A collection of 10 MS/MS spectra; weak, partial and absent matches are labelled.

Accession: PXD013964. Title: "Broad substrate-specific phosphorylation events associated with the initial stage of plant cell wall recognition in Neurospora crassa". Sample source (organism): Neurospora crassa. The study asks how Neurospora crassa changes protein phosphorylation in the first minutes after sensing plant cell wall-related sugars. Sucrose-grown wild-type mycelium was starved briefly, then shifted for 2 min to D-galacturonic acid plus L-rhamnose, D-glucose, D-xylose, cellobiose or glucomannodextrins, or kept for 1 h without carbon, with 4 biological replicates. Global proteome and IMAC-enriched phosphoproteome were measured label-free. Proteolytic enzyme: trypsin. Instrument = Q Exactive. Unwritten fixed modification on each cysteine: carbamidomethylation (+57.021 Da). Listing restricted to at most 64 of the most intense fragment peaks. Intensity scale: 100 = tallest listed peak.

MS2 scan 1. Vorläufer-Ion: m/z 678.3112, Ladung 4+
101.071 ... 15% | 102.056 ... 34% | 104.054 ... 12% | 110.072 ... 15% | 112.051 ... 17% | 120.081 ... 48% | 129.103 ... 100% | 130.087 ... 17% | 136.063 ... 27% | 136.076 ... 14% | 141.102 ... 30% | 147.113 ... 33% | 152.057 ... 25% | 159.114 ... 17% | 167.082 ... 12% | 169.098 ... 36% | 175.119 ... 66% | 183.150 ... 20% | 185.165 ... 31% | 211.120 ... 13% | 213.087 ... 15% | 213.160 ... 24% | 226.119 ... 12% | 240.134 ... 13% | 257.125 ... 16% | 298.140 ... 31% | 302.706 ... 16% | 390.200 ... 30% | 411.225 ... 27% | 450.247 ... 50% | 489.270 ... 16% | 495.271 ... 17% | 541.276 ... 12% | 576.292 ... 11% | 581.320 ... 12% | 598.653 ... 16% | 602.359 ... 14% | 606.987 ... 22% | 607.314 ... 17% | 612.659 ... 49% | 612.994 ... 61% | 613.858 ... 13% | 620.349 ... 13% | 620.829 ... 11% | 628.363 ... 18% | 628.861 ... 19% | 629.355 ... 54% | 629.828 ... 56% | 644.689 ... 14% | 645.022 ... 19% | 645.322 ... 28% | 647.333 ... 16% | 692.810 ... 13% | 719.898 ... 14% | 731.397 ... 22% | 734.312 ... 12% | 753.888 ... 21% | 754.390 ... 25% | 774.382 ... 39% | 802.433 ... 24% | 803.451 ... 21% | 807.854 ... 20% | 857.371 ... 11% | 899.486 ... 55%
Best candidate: GEKGDSS[+79.9663]AGSRPDSATEVPAELVNEK
Conf.: speculative
Alternative assignments: GEKGDS[+79.9663]SAGSRPDSATEVPAELVNEK (speculative); GEKGDSSAGS[+79.9663]RPDSATEVPAELVNEK (speculative); GEKGDSSAGSRPDS[+79.9663]ATEVPAELVNEK (speculative)
The peaks do not settle the modification site.
Observed mass: 2709.216 Da
Fragment assignments for the first candidate: 102.056 imm(E); 129.103 y1-H2O; 130.087 y1-NH3; 147.113 y1; 298.140 b3-NH3; 390.200 y3; 411.225 int. PAEL; 450.247 y8²⁺; 489.270 y4; 602.359 y5; 692.810 b15-H3PO4²⁺; 731.397 y6; 802.433 y7; 807.854 b17-H3PO4²⁺; 899.486 y8

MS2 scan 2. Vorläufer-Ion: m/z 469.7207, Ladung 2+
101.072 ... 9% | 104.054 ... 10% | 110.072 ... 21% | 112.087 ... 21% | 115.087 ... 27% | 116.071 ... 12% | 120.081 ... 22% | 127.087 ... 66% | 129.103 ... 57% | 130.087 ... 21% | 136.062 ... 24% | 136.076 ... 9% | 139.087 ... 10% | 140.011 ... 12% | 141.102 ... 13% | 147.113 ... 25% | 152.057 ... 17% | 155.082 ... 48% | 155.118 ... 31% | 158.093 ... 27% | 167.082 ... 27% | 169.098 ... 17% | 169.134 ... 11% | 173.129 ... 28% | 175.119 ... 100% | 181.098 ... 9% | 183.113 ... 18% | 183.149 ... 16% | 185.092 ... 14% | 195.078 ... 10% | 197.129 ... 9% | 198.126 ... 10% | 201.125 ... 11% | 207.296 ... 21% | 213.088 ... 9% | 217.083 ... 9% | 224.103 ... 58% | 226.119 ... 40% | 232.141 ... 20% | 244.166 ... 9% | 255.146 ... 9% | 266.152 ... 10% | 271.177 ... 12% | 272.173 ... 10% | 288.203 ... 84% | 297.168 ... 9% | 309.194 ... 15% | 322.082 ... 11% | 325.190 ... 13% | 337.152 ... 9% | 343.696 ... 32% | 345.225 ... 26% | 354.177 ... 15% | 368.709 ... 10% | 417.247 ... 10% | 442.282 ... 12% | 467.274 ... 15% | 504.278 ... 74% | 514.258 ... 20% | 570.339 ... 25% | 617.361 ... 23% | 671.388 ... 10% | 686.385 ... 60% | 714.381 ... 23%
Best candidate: GPS[+79.9663]ISEIR
Conf.: firm
Calculated monoisotopic mass: 937.4270 Da; Backbone bonds with an ion: 6 of 7; Observed mass: 937.427 Da
Fragment assignments: 112.087 imm(R-NH3); 127.087 a2; 155.082 b2; 158.093 y1-NH3; 173.129 int. IS-CO; 175.119 y1; 183.113 int. IS-H2O; 201.125 int. IS; 217.083 int. SE; 224.103 b3-H3PO4; 271.177 y2-NH3; 288.203 y2; 322.082 b3; 343.696 y6-H3PO4²⁺; 417.247 y3; 504.278 y4; 617.361 y5; 686.385 y6-H3PO4

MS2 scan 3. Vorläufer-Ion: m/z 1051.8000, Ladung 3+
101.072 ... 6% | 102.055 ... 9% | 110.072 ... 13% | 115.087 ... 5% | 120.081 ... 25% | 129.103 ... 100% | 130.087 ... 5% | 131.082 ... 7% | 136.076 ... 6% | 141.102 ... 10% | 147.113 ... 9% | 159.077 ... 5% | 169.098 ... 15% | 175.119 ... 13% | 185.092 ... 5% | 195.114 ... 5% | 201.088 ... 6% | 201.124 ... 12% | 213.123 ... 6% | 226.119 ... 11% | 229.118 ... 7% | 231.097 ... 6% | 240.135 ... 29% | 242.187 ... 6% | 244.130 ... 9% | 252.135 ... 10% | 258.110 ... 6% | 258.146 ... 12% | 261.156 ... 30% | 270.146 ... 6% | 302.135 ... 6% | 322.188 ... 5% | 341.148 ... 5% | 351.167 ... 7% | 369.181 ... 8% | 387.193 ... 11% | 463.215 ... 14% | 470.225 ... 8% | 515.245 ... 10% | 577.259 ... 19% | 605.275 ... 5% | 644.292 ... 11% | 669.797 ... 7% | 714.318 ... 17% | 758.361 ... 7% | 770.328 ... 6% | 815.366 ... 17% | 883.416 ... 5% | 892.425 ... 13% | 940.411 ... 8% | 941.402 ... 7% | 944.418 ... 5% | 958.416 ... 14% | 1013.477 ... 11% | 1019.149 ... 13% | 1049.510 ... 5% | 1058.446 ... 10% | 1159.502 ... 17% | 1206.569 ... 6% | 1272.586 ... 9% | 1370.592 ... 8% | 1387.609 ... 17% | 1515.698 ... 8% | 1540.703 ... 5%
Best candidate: KEEGAEGSTS[+79.9663]PATEALKDITNETHNSDNK
Conf.: tentative
Alternative assignments: KEEGAEGS[+79.9663]TSPATEALKDITNETHNSDNK (speculative); KEEGAEGST[+79.9663]SPATEALKDITNETHNSDNK (speculative)
The peaks do not settle the modification site.
Observed mass: 3152.378 Da
Fragment assignments for the first candidate: 102.055 imm(E); 110.072 imm(H); 129.103 y1-H2O; 130.087 y1-NH3; 131.082 y2²⁺; 141.102 int. PA-CO; 147.113 y1; 169.098 int. PA; 185.092 b3-H2O²⁺; 201.088 int. AE; 201.124 int. DI-CO; 229.118 int. DI; 231.097 int. TE; 240.135 b2-H2O; 242.187 int. LK; 244.130 y2-NH3; 252.135 int. PAT-H2O; 258.110 int. EGA; 258.146 b2; 261.156 y2; 270.146 int. PAT; 302.135 int. ATE; 369.181 b3-H2O; 387.193 b3; 463.215 y4; 470.225 int. PATEA; 515.245 b5; 577.259 y5; 644.292 b6; 714.318 y6; 758.361 y13²⁺; 770.328 b8-H2O; 815.366 y7; 892.425 b18-H3PO4²⁺; 941.402 b18²⁺; 944.418 y8; 958.416 b10-H3PO4; 1019.149 p-H3PO4³⁺; 1049.510 y19²⁺; 1058.446 y9; 1159.502 y10; 1206.569 y23-H3PO4²⁺; 1272.586 y11; 1370.592 y12-NH3; 1387.609 y12; 1515.698 y13; 1540.703 b16-H3PO4

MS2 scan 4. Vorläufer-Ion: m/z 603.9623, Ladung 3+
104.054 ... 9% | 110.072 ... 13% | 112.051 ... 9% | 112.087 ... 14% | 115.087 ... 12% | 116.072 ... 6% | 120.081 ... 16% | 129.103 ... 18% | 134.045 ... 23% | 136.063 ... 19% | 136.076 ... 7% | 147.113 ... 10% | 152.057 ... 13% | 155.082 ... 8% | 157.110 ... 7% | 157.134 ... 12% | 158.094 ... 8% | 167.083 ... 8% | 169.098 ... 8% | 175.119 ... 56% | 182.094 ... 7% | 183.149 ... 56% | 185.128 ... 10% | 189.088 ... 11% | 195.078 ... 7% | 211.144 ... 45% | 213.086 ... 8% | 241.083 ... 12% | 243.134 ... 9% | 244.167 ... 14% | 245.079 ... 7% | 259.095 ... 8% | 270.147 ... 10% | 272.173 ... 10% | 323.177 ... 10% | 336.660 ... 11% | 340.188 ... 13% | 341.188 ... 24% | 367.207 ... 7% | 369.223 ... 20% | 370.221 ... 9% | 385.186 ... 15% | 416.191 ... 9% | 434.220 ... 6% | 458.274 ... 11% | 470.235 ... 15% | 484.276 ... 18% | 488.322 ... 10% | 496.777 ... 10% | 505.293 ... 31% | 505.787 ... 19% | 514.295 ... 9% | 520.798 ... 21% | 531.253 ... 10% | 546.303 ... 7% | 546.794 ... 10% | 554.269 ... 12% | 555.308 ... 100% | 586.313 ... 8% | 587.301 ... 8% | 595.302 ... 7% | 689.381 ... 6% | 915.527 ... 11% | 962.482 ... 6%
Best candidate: SPM[+15.9949]SRPPPLPPTS[+79.9663]PPR
Conf.: fair
Alternative assignments: SPM[+15.9949]SRPPPLPPT[+79.9663]SPPR (speculative)
The peaks do not settle the modification site.
Observed mass: 1808.865 Da
Fragment assignments for the first candidate: 104.054 imm(M); 112.087 imm(R-NH3); 157.110 y1-H2O; 158.094 y1-NH3; 167.083 b2-H2O; 175.119 y1; 270.147 y5-H3PO4²⁺; 272.173 y2; 336.660 b6²⁺; 367.207 y7-H3PO4²⁺; 369.223 y3; 385.186 b7²⁺; 416.191 y7²⁺; 520.798 y10-H3PO4²⁺; 587.301 b11²⁺; 962.482 b9-NH3

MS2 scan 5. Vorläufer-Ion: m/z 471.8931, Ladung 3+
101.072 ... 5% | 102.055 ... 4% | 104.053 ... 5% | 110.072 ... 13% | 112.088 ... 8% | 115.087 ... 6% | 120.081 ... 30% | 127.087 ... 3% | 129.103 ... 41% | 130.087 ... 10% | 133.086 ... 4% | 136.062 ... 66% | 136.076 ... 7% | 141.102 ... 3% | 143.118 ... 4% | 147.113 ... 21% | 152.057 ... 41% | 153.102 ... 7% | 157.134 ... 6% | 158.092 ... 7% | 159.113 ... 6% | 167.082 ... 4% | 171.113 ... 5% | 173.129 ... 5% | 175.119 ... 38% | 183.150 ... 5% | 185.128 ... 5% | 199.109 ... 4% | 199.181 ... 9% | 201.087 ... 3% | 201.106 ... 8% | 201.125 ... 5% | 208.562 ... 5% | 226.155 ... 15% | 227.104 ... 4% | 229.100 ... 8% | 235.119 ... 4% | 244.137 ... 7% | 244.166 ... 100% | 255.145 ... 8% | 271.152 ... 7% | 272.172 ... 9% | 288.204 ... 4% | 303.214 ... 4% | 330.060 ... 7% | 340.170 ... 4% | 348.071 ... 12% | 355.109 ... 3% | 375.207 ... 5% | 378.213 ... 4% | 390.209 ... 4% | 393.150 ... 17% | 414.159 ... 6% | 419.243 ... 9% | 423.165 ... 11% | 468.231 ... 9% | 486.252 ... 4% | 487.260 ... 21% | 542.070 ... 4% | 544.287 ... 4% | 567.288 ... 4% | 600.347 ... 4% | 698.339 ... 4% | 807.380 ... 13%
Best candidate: RNSQFT[+79.9663]LPTNR
Conf.: fair
Alternative assignments: RNS[+79.9663]QFTLPTNR (speculative)
The peaks do not settle the modification site.
Observed mass: 1412.657 Da
Fragment assignments for the first candidate: 101.072 imm(Q); 112.088 imm(R-NH3); 120.081 imm(F); 158.092 y1-NH3; 175.119 y1; 244.137 y4²⁺; 271.152 b2; 340.170 b3-H2O; 390.209 y3; 468.231 b4-H2O; 487.260 y4; 600.347 y5

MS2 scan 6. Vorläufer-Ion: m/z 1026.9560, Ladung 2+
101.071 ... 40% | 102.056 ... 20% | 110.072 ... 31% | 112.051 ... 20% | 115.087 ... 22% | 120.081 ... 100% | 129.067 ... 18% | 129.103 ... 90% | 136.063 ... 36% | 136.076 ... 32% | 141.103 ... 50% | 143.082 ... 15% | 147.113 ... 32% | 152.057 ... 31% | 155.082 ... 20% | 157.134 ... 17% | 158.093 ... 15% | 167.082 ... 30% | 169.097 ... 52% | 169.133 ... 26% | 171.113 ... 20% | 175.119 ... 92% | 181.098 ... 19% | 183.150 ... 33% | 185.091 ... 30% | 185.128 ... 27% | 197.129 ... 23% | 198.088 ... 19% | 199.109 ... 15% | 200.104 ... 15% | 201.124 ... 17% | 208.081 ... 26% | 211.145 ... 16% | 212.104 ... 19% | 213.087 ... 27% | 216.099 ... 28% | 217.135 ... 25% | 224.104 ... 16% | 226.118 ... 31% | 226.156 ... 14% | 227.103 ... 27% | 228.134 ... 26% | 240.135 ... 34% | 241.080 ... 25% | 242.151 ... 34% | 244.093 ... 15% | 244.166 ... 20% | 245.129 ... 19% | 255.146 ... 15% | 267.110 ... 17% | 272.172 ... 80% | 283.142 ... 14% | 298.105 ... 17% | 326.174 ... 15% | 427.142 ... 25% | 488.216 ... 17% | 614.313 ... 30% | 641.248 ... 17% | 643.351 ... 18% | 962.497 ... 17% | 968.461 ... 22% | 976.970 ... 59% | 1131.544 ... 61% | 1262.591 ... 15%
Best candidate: ALGVGS[+79.9663]PEMPEFDSNGLPR
Conf.: good
Calculated monoisotopic mass: 2051.9024 Da; Backbone bonds with an ion: 7 of 18; Observed mass: 2051.897 Da
Fragment assignments: 102.056 imm(E); 120.081 imm(F); 157.134 a2; 158.093 y1-NH3; 175.119 y1; 185.128 b2; 242.151 b3; 255.146 y2-NH3; 272.172 y2; 643.351 y6; 1131.544 y10; 1262.591 y11

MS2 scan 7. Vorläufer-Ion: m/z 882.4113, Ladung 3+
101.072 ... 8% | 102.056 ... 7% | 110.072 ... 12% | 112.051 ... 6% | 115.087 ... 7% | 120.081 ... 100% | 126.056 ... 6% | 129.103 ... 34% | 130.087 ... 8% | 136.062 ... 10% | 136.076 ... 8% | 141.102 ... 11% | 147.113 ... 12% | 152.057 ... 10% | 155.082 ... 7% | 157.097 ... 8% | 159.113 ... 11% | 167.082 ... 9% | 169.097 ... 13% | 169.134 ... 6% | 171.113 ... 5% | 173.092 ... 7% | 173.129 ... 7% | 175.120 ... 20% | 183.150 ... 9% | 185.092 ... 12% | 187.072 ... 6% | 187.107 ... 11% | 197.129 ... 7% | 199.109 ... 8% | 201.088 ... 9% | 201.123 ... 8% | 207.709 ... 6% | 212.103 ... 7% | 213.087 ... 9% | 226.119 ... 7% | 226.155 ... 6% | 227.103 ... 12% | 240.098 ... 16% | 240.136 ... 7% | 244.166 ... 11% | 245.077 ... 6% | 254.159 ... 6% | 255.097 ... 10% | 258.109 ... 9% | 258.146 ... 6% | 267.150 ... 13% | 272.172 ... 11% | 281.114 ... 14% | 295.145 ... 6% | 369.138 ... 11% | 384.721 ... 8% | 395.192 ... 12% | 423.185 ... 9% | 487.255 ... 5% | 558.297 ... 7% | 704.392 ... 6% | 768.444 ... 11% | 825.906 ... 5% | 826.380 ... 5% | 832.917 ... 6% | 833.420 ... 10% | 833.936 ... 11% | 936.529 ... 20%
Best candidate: EPDVITIDDNS[+79.9663]PMTTPAPLGQTPR
Conf.: tentative
Alternative assignments: EPDVITIDDNSPMTT[+79.9663]PAPLGQTPR (speculative); EPDVITIDDNSPMT[+79.9663]TPAPLGQTPR (speculative); EPDVIT[+79.9663]IDDNSPMTTPAPLGQTPR (speculative)
The peaks do not settle the modification site.
Observed mass: 2644.212 Da
Fragment assignments for the first candidate: 101.072 imm(Q); 102.056 a1; 175.120 y1; 199.109 a2; 227.103 b2; 272.172 y2; 384.721 y7²⁺; 423.185 b4-H2O; 558.297 y5; 768.444 y7; 832.917 y16-H3PO4²⁺; 833.420 y16-H3PO4²⁺ M+1; 936.529 y9

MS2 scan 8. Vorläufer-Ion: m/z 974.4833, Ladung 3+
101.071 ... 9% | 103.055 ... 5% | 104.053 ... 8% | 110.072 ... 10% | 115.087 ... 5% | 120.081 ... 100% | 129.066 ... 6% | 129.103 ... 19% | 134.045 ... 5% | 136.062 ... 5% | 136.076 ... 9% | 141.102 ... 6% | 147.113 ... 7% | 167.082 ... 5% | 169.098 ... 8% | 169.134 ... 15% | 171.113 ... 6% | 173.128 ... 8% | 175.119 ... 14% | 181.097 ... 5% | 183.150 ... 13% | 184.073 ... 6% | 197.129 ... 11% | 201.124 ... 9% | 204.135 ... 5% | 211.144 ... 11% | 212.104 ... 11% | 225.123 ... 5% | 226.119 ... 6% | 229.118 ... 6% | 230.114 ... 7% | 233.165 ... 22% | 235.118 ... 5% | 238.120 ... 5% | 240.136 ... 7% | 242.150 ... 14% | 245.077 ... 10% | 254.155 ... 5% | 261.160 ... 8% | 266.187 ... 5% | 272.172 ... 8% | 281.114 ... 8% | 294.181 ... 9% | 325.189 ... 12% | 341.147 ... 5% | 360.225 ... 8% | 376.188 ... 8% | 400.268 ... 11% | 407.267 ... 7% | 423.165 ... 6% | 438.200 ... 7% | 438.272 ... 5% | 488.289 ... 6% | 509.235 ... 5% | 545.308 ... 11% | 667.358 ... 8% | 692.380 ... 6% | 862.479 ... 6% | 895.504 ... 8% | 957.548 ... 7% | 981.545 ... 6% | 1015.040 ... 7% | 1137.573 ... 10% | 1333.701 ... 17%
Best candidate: LQT[+79.9663]PSANTPPVLTGMPVSGMAYLDRPK
Conf.: fair
Alternative assignments: LQTPSANT[+79.9663]PPVLTGMPVSGMAYLDRPK (speculative)
The peaks do not settle the modification site.
Observed mass: 2920.428 Da
Fragment assignments for the first candidate: 101.071 imm(Q); 104.053 imm(M); 129.103 y1-H2O; 136.076 imm(Y); 147.113 y1; 225.123 b2-NH3; 242.150 b2; 325.189 b3-H3PO4; 400.268 y3; 423.165 b3; 667.358 y12²⁺; 862.479 y7; 1015.040 y19²⁺; 1137.573 y10; 1333.701 y12

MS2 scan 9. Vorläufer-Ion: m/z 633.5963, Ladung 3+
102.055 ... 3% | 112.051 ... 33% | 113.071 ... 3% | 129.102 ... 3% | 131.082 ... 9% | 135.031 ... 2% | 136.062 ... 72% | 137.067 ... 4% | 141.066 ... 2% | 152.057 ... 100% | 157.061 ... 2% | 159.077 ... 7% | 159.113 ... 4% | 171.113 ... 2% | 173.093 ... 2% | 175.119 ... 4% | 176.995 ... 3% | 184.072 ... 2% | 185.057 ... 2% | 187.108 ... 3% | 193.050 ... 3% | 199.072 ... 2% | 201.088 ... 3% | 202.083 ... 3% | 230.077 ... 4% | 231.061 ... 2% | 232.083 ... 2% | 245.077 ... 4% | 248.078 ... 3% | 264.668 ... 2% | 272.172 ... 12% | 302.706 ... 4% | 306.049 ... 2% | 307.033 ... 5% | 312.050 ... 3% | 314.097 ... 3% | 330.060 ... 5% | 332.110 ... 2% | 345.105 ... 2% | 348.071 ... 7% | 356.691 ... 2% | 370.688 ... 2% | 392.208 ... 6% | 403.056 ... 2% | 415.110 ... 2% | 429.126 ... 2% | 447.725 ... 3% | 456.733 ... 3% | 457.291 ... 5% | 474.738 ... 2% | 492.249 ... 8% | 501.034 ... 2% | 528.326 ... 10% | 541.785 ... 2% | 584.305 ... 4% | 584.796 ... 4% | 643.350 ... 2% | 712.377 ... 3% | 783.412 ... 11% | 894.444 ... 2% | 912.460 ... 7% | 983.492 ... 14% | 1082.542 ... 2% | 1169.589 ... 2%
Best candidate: ASNDDESVAEAS[+79.9663]DAGKPR
Conf.: firm
Calculated monoisotopic mass: 1897.7691 Da; Backbone bonds with an ion: 6 of 17; Observed mass: 1897.767 Da
Fragment assignments: 102.055 imm(E); 131.082 a2; 141.066 b2-H2O; 159.077 b2; 175.119 y1; 264.668 y5²⁺; 272.172 y2; 314.097 int. DES-H2O; 332.110 int. DES; 345.105 int. NDD; 356.691 y7-H3PO4²⁺; 392.208 y8-H3PO4²⁺; 456.733 y9-H3PO4²⁺; 457.291 y4; 492.249 y10-H3PO4²⁺; 528.326 y5; 541.785 y11-H3PO4²⁺; 643.350 y6; 712.377 y7-H3PO4; 783.412 y8-H3PO4; 912.460 y9-H3PO4; 983.492 y10-H3PO4; 1169.589 y12-H3PO4

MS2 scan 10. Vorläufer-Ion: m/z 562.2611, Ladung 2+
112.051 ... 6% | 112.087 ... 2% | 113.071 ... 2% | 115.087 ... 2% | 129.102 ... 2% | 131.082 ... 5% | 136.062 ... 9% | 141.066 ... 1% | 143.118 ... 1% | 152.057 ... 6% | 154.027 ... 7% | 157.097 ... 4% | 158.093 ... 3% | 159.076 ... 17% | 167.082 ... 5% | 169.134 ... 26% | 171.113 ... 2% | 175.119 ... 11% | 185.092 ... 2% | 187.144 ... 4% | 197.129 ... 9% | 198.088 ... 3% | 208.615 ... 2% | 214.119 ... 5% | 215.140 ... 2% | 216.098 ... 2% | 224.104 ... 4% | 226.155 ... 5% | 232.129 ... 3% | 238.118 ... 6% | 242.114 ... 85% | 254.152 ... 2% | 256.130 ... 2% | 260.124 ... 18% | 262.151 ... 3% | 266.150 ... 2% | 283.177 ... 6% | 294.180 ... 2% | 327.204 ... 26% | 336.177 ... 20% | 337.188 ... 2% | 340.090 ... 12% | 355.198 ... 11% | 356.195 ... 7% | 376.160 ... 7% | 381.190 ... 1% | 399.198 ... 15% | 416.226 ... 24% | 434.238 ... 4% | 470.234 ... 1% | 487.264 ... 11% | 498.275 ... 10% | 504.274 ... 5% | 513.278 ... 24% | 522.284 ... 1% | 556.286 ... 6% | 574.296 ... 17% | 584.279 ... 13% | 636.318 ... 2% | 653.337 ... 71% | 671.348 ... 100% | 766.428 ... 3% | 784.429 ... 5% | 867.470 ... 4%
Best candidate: TGT[+79.9663]LPSAPGSR
Conf.: firm
Calculated monoisotopic mass: 1122.5071 Da; Backbone bonds with an ion: 8 of 10; Observed mass: 1122.508 Da
Fragment assignments: 112.087 imm(R-NH3); 131.082 a2; 141.066 b2-H2O; 157.097 int. PS-CO; 158.093 y1-NH3; 159.076 b2; 167.082 int. PS-H2O; 175.119 y1; 185.092 int. PS; 238.118 int. PSA-H2O; 242.114 b3-H3PO4; 256.130 int. PSA; 262.151 y2; 336.177 y7²⁺; 340.090 b3; 355.198 b4-H3PO4; 399.198 y4-NH3; 416.226 y4; 434.238 y9-H3PO4²⁺; 470.234 y5-NH3; 487.264 y5; 513.278 p-H3PO4²⁺; 556.286 y6-H2O; 574.296 y6; 653.337 y7-H2O; 671.348 y7; 766.428 y8-H2O; 784.429 y8; 867.470 y9-H3PO4